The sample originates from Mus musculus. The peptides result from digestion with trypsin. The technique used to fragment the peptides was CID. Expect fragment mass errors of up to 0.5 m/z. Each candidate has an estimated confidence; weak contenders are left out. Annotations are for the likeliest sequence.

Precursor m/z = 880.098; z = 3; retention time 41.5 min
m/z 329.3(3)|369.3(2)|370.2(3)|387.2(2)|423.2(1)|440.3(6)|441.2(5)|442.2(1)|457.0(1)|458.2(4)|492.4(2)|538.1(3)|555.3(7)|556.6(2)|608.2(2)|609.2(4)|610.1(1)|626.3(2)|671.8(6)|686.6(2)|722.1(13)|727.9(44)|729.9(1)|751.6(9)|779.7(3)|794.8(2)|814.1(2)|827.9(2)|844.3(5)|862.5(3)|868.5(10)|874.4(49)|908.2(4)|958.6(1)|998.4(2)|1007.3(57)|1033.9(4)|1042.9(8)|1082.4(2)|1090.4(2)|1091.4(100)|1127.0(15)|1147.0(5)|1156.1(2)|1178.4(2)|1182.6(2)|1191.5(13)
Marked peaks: 329.3 (y3) | 370.2 (b3-NH3) | 609.2 (b6-NH3) | 610.1 (b6-NH3 isotope) | 626.3 (b6) | 722.1 (y12++) | 727.9 (y19+++) | 751.6 (y20+++) | 779.7 (y13++) | 874.4 (prec-H2O+++) | 908.2 (y15++) | 1007.3 (y17++) | 1042.9 (y18++ or b18++) | 1091.4 (y19++ or b19++) | 1127.0 (y20++) | 1191.5 (y21++)
Candidate: QEEAPAPTQEDAGTTEAK(+229.16)PEPGR
Confidence: 0.99
Calculated monoisotopic mass: 2637.2721 Da; Share of listed intensity explained: 78%; Backbone bonds with an ion: 8 of 22; Protein: Serine/threonine-protein kinase WNK2 (Wnk2, Q3UH66); Location: 145-167; Species: Mus musculus